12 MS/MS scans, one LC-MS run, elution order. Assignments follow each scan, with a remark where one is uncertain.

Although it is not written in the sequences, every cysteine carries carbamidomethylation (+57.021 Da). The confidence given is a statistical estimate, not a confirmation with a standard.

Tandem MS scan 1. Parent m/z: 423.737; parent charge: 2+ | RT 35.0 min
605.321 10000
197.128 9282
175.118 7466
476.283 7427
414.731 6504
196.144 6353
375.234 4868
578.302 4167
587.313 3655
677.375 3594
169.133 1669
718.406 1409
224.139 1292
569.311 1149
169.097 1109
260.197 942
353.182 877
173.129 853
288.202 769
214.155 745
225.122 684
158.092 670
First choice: QLETSIR
Match probability: 0.99
Lower-ranked matches: nothing close
Precursor neutral mass: 845.459 Da | Order taken from the database: none
Interpreted peaks:
605.321 10000 "y_5"
197.128 9282 "?"
175.118 7466 "y_1"
476.283 7427 "y_4"
414.731 6504 "precursor-H2O++"
196.144 6353 "?"
375.234 4868 "y_3"
578.302 4167 "?"
587.313 3655 "y_5-H2O"
677.375 3594 "?"
169.133 1669 "?"
718.406 1409 "y_6"
224.139 1292 "b_2-H2O"
569.311 1149 "?"
169.097 1109 "?"
260.197 942 "?"
353.182 877 "b_3-H2O"
173.129 853 "?"
288.202 769 "y_2"
214.155 745 "a_2"
225.122 684 "b_2-NH3"
158.092 670 "y_1-NH3"

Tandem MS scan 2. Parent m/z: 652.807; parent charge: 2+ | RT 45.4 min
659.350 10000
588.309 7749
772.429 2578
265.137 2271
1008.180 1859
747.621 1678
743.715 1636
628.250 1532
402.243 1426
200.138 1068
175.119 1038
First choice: ESDSNLAGENIR
Match probability: 0.90
Lower-ranked matches: nothing close
Precursor neutral mass: 1303.599 Da | Order taken from the database: E1-N5, G8-E9, N10-I11
Interpreted peaks:
659.350 10000 "y_6"
588.309 7749 "y_5"
772.429 2578 "y_7"
265.137 2271 "?"
1008.180 1859 "?"
747.621 1678 "?"
743.715 1636 "?"
628.250 1532 "b_6-H2O"
402.243 1426 "y_3"
200.138 1068 "?"
175.119 1038 "y_1"

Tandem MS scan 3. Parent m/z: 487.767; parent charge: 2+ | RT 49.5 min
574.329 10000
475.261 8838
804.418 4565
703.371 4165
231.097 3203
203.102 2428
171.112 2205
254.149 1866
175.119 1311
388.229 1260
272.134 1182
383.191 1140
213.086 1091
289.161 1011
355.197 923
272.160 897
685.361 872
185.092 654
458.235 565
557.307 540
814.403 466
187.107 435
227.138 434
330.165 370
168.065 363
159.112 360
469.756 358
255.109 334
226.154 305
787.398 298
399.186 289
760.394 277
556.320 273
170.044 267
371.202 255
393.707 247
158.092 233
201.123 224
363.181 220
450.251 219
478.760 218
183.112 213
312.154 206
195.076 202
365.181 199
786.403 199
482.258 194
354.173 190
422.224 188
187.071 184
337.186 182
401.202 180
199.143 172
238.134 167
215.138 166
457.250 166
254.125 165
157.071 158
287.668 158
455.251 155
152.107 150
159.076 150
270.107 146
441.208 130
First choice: none found
Precursor neutral mass: 973.519 Da

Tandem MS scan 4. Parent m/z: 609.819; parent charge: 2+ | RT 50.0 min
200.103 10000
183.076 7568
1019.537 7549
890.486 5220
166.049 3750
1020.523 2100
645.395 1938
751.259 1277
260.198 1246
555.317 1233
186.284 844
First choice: AQEGSTGTNLLK
Match probability: 0.90
Lower-ranked matches: nothing close
Precursor neutral mass: 1217.623 Da | Order taken from the database: A1-Q2, G4-T6, G7-L10, L11-K12
Interpreted peaks:
200.103 10000 "b_2"
183.076 7568 "b_2-NH3"
1019.537 7549 "y_10"
890.486 5220 "y_9"
166.049 3750 "?"
1020.523 2100 "?"
645.395 1938 "y_6"
751.259 1277 "?"
260.198 1246 "y_2"
555.317 1233 "?"
186.284 844 "?"

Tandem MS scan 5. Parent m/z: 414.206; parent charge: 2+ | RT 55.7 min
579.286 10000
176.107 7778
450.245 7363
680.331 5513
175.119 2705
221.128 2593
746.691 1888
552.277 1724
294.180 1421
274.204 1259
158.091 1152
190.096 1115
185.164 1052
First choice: FTEGAFR
Match probability: 0.90
Lower-ranked matches: nothing close
Precursor neutral mass: 826.397 Da | Order taken from the database: G4-F6
Interpreted peaks:
579.286 10000 "y_5"
176.107 7778 "?"
450.245 7363 "y_4"
680.331 5513 "y_6"
175.119 2705 "y_1"
221.128 2593 "a_2"
746.691 1888 "?"
552.277 1724 "?"
294.180 1421 "?"
274.204 1259 "?"
158.091 1152 "y_1-NH3"
190.096 1115 "?"
185.164 1052 "?"

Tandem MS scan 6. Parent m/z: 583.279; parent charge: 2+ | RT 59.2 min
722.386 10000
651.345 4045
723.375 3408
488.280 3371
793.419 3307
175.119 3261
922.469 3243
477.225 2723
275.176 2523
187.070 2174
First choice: GGEEAAYLAER
Match probability: 0.99
Lower-ranked matches: nothing close
Precursor neutral mass: 1164.543 Da | Order taken from the database: G1-E3, L8-E10
Interpreted peaks:
722.386 10000 "y_6"
651.345 4045 "y_5"
723.375 3408 "?"
488.280 3371 "y_4"
793.419 3307 "y_7"
175.119 3261 "y_1"
922.469 3243 "y_8"
477.225 2723 "?"
275.176 2523 "?"
187.070 2174 "internal-GE"

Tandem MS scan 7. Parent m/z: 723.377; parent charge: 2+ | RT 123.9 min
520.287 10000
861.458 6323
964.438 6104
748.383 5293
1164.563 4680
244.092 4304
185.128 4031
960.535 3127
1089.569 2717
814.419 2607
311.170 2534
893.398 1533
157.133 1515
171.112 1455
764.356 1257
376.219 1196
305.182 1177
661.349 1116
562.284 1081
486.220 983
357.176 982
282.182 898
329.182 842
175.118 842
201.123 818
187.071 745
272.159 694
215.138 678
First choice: ADGLEVLSVADASAK
Match probability: 0.99
Lower-ranked matches: nothing close
Precursor neutral mass: 1444.739 Da | Order taken from the database: A1-D2, A10-D11, S13-K15
Interpreted peaks:
520.287 10000 "?"
861.458 6323 "y_9"
964.438 6104 "?"
748.383 5293 "y_8"
1164.563 4680 "?"
244.092 4304 "b_3"
185.128 4031 "?"
960.535 3127 "y_10"
1089.569 2717 "y_11"
814.419 2607 "?"
311.170 2534 "?"
893.398 1533 "?"
157.133 1515 "?"
171.112 1455 "internal-GL"
764.356 1257 "?"
376.219 1196 "y_4"
305.182 1177 "y_3"
661.349 1116 "y_7"
562.284 1081 "y_6"
486.220 983 "b_5"
357.176 982 "b_4"
282.182 898 "?"
329.182 842 "a_4"
175.118 842 "?"
201.123 818 "y_2-NH3"
187.071 745 "b_2"
272.159 694 "?"
215.138 678 "?"
Likely interfering peptide: ALVSLAEEDPTFR/2 at m/z 724.38, with 175.118 (y_1) | 185.128 (b_2) | 520.287 (y_4) | 764.356 (y_6) | 893.398 (y_7) | 964.438 (y_8)

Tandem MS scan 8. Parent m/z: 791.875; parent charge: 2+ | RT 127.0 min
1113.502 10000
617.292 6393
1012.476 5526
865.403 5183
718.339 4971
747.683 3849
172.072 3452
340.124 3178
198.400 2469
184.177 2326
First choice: GNAGGLTFFTPSEER
Match probability: 0.90
Lower-ranked matches: nothing close
Precursor neutral mass: 1581.735 Da | Order taken from the database: G1-N2, A3-L6, F9-T10, P11-R15
Interpreted peaks:
1113.502 10000 "y_9"
617.292 6393 "y_5"
1012.476 5526 "y_8"
865.403 5183 "y_7"
718.339 4971 "b_8"
747.683 3849 "?"
172.072 3452 "b_2"
340.124 3178 "b_5-NH3"
198.400 2469 "?"
184.177 2326 "?"

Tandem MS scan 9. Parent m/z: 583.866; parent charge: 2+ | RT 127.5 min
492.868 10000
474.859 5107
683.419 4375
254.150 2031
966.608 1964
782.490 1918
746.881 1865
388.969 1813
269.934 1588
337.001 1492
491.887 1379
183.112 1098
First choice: VTALVANLPIR
Match probability: 0.90
Lower-ranked matches: nothing close
Precursor neutral mass: 1165.717 Da | Order taken from the database: V1-T2, A3-V5, A6-L8, P9-R11
Interpreted peaks:
492.868 10000 "?"
474.859 5107 "?"
683.419 4375 "y_6"
254.150 2031 "b_3-H2O"
966.608 1964 "y_9"
782.490 1918 "b_8"
746.881 1865 "?"
388.969 1813 "?"
269.934 1588 "?"
337.001 1492 "?"
491.887 1379 "?"
183.112 1098 "b_2-H2O"

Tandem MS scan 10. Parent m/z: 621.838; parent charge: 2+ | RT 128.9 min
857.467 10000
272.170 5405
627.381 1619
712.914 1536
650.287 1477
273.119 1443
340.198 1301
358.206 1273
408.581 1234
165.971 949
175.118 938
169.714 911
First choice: GSAGITELLEPR
Match probability: 0.90
Lower-ranked matches: nothing close
Precursor neutral mass: 1241.661 Da | Order taken from the database: G1-G4, T6-E7, L8-E10
Interpreted peaks:
857.467 10000 "y_7"
272.170 5405 "y_2"
627.381 1619 "y_5"
712.914 1536 "?"
650.287 1477 "?"
273.119 1443 "b_4"
340.198 1301 "?"
358.206 1273 "?"
408.581 1234 "?"
165.971 949 "?"
175.118 938 "y_1"
169.714 911 "?"

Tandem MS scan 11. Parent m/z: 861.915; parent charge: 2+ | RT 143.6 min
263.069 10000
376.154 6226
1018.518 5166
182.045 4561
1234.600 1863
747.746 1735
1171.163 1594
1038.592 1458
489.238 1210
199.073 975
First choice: DM[+15.9949]LLTDPAEAADFVAK
Match probability: 0.90
Lower-ranked matches: nothing close
Precursor neutral mass: 1721.815 Da | Order taken from the database: D1-M2, T5-D6, P7-K16
Interpreted peaks:
263.069 10000 "b_2"
376.154 6226 "b_3"
1018.518 5166 "y_10"
182.045 4561 "?"
1234.600 1863 "y_12"
747.746 1735 "?"
1171.163 1594 "?"
1038.592 1458 "?"
489.238 1210 "b_4"
199.073 975 "b_2-CH4SO"

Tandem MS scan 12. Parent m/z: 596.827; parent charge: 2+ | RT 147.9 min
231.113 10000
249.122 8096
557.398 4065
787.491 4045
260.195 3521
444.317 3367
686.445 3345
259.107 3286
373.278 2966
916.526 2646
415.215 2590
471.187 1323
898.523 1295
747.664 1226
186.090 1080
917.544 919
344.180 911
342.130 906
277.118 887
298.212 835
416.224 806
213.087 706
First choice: no reliable match
Precursor neutral mass: 1191.639 Da

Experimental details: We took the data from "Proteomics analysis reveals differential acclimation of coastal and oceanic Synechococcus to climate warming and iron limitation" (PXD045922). Two marine Synechococcus strains, an oceanic isolate (clade II) and a coastal isolate (clade CB5), were acclimated in semi-continuous triplicate cultures to iron-replete or iron-limited conditions at 27°C and 30°C to study how warming and iron limitation jointly shape physiology and the proteome. Proteomes were compared between temperature and iron treatments within each strain. Experimental condition: organism: Synechococcus sp; material: cells; medium: Aquil synthetic seawater. Protease: trypsin. These spectra were measured on Q Exactive.